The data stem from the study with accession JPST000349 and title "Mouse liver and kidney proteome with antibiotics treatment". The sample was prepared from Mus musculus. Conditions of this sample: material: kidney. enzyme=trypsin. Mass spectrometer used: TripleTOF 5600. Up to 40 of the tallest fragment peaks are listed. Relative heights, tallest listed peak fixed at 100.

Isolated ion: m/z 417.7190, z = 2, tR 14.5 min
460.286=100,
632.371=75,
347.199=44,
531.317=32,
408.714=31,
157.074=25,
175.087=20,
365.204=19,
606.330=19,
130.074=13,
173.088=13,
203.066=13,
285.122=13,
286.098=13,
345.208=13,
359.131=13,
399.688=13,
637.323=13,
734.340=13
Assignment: SDTALTAR
Confidence in the match: 99%
Not ruled out: none found
Modified residues: none | Intensity explained: 66% | Bond coverage: 4 of 7 | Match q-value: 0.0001 | Protein's organism: Mus musculus | Measured neutral mass: 833.423 Da | Residues the ladder does not order: S1-D2, T6-R8
Matched peaks: [(460.29, "y4"), (632.37, "y6"), (347.20, "y3"), (531.32, "y5"), (408.71, "prec-H2O²⁺"), (365.20, "y7-H2O²⁺"), (203.07, "b2"), (286.10, "b3-H2O")]